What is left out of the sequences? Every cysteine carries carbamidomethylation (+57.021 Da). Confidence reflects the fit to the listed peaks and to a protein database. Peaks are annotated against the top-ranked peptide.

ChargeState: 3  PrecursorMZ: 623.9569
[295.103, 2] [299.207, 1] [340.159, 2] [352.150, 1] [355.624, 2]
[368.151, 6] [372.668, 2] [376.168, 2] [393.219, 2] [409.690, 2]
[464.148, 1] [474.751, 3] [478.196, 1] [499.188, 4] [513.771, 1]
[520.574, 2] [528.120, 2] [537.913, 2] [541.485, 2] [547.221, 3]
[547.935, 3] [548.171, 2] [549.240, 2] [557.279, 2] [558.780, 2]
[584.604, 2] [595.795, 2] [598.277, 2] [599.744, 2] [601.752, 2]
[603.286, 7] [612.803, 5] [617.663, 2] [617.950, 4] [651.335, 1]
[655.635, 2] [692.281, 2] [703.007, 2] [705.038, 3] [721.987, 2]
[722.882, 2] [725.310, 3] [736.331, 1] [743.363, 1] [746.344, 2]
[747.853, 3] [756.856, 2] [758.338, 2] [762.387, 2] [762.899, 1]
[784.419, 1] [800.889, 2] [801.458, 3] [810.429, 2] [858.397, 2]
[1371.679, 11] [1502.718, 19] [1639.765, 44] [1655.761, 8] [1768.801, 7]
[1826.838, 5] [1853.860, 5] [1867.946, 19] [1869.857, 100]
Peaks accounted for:
  393.219 y(3)
  474.751 y(8)++
  612.803 y(10)++
  1371.679 y(11)
  1502.718 y(12)
  1639.765 y(13)
  1768.801 y(14)
  368.151 b(3)
  499.188 b(4)
  547.221 b(9)++
  743.363 y(12)-NH3++
  340.159 a(3)
  617.950 prec-H2O+++
  1869.857 prec
Matches:
#1 TEHMFFEGNRIDAFR, 99%
Elemental formula: C83H120N24O24S
Error: -7.4 ppm
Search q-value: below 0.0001
Observed mass: 1868.849 Da

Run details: Enzyme: trypsin.